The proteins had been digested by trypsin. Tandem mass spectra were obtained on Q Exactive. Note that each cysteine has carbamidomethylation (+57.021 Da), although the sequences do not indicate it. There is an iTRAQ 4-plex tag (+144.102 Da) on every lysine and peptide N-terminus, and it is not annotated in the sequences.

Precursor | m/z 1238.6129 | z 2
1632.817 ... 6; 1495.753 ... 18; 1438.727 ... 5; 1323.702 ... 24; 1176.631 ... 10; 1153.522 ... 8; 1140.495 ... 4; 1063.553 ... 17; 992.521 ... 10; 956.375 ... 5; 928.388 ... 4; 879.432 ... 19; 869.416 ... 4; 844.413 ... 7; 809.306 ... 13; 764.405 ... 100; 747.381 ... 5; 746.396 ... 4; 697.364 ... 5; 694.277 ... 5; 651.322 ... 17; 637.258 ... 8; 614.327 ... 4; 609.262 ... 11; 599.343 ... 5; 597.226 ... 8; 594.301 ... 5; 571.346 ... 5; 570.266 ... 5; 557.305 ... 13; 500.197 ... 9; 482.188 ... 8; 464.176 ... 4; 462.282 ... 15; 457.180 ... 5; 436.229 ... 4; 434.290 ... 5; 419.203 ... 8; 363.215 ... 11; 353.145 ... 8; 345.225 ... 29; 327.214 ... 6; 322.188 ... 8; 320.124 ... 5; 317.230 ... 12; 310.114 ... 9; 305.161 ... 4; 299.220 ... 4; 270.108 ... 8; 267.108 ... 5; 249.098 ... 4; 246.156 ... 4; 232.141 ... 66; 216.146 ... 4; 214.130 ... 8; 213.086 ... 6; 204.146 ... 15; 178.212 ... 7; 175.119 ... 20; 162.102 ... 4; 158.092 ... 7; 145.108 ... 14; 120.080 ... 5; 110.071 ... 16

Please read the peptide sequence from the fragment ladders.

The 2+ precursor at m/z 1238.6129 corresponds to a neutral mass of 2475.211 Da.

y series from the C-terminal end, starting value H2O + H+ (19.018):
y1 175.119: +156.101 = R
y2 322.188: +147.069 = F
y3 436.229: +114.041 = N
y5 594.301: +158.072 = a gap that may be A + S, or G + T (this step gives no order)
y6 651.322: +57.021 = G
y7 764.405: +113.083 = L/I
y8 879.432: +115.027 = D
y9 992.521: +113.089 = L/I
y10 1063.553: +71.032 = A
y11 1176.631: +113.078 = L/I
y12 1323.702: +147.071 = F
y13 1438.727: +115.025 = D
y14 1495.753: +57.026 = G
y15 1632.817: +137.064 = H
Beyond the last y ion, up to the whole peptide (MH+): 843.40 = a stretch of undetermined residues

b ions in order from the N-terminus, measured from a proton (1.007):
b1 232.141: +231.134 = S with the terminal +144.10
b2 345.225: +113.084 = L/I
b4 557.305: +212.080 = a gap that may be D + P (this step gives no order)
b5 614.327: +57.022 = G
b7 844.413: +230.086 = a gap that may be E + T (this step gives no order)
b(n) 1153.522: +309.109 = a stretch of undetermined residues

Reading, N- to C-terminus: SL<gap 212.080>G<gap 230.086>HGDFLALDLG<gap 158.072>NFR (unresolved stretches are given as masses). I and L are not distinguished.

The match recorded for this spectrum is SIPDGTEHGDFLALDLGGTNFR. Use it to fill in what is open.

The gap of 212.080 is PD, calculated 212.080.
The gap of 230.086 is TE, calculated 230.090.
The gap of 158.072 is GT, calculated 158.069.
Total: 2475.215 Da calculated, 2475.211 Da from the precursor.

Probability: 99%
Explained peaks: y7 (764.405); b1 (232.141); b2 (345.225); y12 (1323.702); y1 (175.119); y8 (879.432); y14 (1495.753); y10 (1063.553); y6 (651.322); H immonium (110.071); a1 (204.146); tag ion (145.108); b4 (557.305); a2 (317.230); y9 (992.521); y11 (1176.631); PDGTE internal (500.197); HGD internal (310.114); y2 (322.188); b10 (1153.522); PDG internal (270.108); y3-NH3 (419.203); PDGTEH internal (637.258); y1-NH3 (158.092); b7 (844.413); y15 (1632.817); b2-H2O (327.214); PD internal (213.086); HGDF internal (457.180); EH internal (267.108); b6-H2O (697.364); y13 (1438.727); y7-NH3 (747.381); y5 (594.301); F immonium (120.080); GDF internal (320.124); EH-H2O internal (249.098); b5 (614.327); y3 (436.229); y7-H2O (746.396); y2-NH3 (305.161)